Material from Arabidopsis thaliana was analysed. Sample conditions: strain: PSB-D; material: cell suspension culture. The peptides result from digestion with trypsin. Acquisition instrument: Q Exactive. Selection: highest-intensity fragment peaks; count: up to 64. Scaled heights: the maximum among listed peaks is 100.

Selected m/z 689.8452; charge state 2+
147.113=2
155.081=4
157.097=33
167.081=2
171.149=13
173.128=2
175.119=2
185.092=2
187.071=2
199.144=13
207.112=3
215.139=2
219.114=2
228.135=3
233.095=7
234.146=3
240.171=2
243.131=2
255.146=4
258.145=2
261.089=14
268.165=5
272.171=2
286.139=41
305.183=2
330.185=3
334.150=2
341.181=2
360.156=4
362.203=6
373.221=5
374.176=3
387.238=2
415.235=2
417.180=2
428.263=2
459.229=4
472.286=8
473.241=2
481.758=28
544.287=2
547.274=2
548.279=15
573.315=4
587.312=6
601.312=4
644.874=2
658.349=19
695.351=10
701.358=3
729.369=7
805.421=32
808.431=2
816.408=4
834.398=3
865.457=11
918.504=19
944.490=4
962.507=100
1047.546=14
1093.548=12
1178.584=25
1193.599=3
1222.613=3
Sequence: GVEMPGLFWGASK
Match confidence: 99%
Could also be: -
Molecular formula: C64H95N15O17S
Matched intensity: 58%
Bond coverage: 11 of 12
Residues whose order the peaks leave open: G1-V2
Annotated peaks:
147.113=2 "y1+"
155.081=4 "PG internal"
157.097=33 "b2+"
167.081=2 "?"
171.149=13 "?"
173.128=2 "?"
175.119=2 "?"
185.092=2 "?"
187.071=2 "?"
199.144=13 "?"
207.112=3 "?"
215.139=2 "?"
219.114=2 "?"
228.135=3 "?"
233.095=7 "EM-CO internal"
234.146=3 "y2+"
240.171=2 "?"
243.131=2 "?"
255.146=4 "?"
258.145=2 "a3+"
261.089=14 "EM internal"
268.165=5 "PGL internal"
272.171=2 "?"
286.139=41 "b3+"
305.183=2 "y3+"
330.185=3 "?"
334.150=2 "?"
341.181=2 "?"
360.156=4 "VEM internal"
362.203=6 "y4+"
373.221=5 "?"
374.176=3 "?"
387.238=2 "?"
415.235=2 "PGLF internal"
417.180=2 "b4+"
428.263=2 "?"
459.229=4 "?"
472.286=8 "?"
473.241=2 "y9-NH3++"
481.758=28 "y9++"
544.287=2 "?"
547.274=2 "y10++"
548.279=15 "y5+"
573.315=4 "?"
587.312=6 "?"
601.312=4 "PGLFW internal"
644.874=2 "?"
658.349=19 "?"
695.351=10 "y6+"
701.358=3 "?"
729.369=7 "?"
805.421=32 "?"
808.431=2 "y7+"
816.408=4 "?"
834.398=3 "?"
865.457=11 "y8+"
918.504=19 "?"
944.490=4 "y9-H2O+"
962.507=100 "y9+"
1047.546=14 "?"
1093.548=12 "y10+"
1178.584=25 "?"
1193.599=3 "?"
1222.613=3 "?"